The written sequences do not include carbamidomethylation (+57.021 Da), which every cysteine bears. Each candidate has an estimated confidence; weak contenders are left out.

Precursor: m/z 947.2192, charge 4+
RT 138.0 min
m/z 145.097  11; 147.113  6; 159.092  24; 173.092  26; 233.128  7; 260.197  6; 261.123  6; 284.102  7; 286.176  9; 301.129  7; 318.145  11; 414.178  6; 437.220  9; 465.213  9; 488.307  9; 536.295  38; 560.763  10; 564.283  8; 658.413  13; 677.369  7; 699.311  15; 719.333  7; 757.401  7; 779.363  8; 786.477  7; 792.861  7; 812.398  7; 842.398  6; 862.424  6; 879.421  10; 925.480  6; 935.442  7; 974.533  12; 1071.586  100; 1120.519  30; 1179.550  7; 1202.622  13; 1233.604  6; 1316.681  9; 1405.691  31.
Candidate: TALPMIQAAHDAGQPYGFVISDWNMPGMQGIDLLK, probability 90%
Error: +1.6 ppm | Bonds covered: 13 of 34 | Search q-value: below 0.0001 | Protein match: Response regulator (B9G79_09925, A0A1Z3N8R7) | Neutral mass: 3784.848 Da | Order not shown by the fragments: T1-A2, P4-Q14, P15-F18, V19-W23, G27-M28, G30-I31, D32-L33
Fragment ions:
145.097,a2
147.113,y1
159.092,imm W
173.092,b2
233.128,PY-CO internal
260.197,y2
261.123,PY internal
286.176,b3
301.129,WN internal
318.145,PYG internal
414.178,PGMQ internal
465.213,PYGF internal
488.307,y4
536.295,y10^2+
564.283,PYGFV internal
658.413,y6
677.369,PYGFVI internal
786.477,y7
935.442,b18^2+
974.533,y9
1071.586,y10
1202.622,y11
1316.681,y12
1405.691,b14

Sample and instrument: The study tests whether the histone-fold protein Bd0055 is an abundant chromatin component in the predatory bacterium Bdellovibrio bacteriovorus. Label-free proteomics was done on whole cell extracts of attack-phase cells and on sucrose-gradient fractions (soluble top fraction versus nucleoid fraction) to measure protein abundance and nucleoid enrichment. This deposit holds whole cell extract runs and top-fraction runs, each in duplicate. Conditions of this sample: organism: Bdellovibrio bacteriovorus; material: cells; extract: whole cell extract; method: Q Exactive, HCD, 120 min gradient. Protein cleavage by trypsin. The data were collected using HCD fragmentation.